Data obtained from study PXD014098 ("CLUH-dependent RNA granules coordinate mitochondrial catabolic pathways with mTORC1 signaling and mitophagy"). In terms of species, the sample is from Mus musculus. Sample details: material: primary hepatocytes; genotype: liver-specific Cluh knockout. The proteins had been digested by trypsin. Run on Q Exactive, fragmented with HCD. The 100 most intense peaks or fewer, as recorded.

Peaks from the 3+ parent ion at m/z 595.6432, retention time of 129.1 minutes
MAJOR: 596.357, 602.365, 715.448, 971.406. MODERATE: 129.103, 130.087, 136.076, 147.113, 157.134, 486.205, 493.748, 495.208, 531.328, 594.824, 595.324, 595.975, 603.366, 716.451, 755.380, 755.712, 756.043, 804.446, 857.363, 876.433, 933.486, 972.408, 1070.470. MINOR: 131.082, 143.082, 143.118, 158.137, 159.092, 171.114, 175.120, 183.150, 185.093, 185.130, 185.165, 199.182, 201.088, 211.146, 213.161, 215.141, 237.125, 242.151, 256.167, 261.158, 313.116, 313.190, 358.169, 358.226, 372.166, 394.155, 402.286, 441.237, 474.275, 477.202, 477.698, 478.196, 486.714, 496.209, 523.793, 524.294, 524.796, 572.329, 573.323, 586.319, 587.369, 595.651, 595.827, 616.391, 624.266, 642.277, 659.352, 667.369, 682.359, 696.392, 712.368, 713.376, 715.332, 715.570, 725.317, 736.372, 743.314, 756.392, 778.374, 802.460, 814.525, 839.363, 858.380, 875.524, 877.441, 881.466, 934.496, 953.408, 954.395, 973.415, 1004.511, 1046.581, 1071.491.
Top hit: C(+39.99)LHTFTNNVIAERVK
Estimated confidence: more likely than not, 70%
Observed mass: 1783.908 Da
Explained peaks: 129.103 y1-H2O | 130.087 y1-NH3 | 147.113 y1 | 157.134 internal IA-CO | 158.137 internal IA-CO isotope | 185.130 internal IA | 185.165 internal VI-CO | 201.088 internal AE | 213.161 internal VI | 358.226 y6++ | 372.166 b6++ | 394.155 b3 | 402.286 y3 | 477.202 b8-H2O++ | 477.698 b8-H2O++ isotope | 478.196 b8-H2O++ 2nd isotope | 486.205 b8++ | 495.208 b4 | 496.209 b4 isotope | 531.328 y4 | 572.329 y10++ | 602.365 y5 | 603.366 y5 isotope | 624.266 b5-H2O | 642.277 b5 | 696.392 y12++ | 715.448 y6 | 716.451 y6 isotope | 725.317 b6-H2O | 743.314 b6 | 814.525 y7 | 839.363 b7-H2O | 857.363 b7 | 953.408 b8-H2O | 954.395 b8-NH3 | 971.406 b8 | 972.408 b8 isotope | 973.415 b8 2nd isotope | 1070.470 b9